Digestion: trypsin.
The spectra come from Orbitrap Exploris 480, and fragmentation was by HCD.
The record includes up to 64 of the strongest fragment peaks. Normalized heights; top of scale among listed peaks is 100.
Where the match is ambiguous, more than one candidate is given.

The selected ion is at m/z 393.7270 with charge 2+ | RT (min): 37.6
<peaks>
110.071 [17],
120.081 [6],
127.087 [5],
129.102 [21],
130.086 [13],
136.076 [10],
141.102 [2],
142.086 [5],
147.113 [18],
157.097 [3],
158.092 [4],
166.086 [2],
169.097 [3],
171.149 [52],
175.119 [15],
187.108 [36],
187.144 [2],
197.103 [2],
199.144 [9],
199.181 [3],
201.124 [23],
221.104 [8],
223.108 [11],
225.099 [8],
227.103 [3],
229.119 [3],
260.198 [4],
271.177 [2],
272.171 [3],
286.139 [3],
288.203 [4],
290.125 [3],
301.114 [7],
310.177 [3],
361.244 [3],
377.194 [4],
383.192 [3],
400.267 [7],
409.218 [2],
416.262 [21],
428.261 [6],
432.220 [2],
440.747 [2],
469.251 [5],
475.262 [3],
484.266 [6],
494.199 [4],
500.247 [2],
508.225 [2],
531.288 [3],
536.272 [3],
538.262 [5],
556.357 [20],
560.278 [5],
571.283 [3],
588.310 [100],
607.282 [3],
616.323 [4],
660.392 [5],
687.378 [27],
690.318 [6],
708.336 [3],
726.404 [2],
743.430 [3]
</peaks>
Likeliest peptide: VVGDQIR - 90% or VVGDQLR - 10%
The sequence fits with Ile and with Leu.
Calculated mass: 785.4396 Da; Mass error: -0.1 ppm; Intensity explained: 47%; Bonds covered: 6 of 6; Measured neutral mass: 785.439 Da; Residues whose order the peaks leave open: none
Explained peaks, taking the likeliest candidate: y1+ = 175.119, y2+ = 288.203, y3+ = 416.262, y4+ = 531.288, y5+ = 588.310, y6+ = 687.378, b2+ = 199.144, y1-NH3+ = 158.092, y2-NH3+ = 271.177, y5-NH3+ = 571.283, a2+ = 171.149, int(VG-CO) = 129.102, int(VG) = 157.097, int(GDQ) = 301.114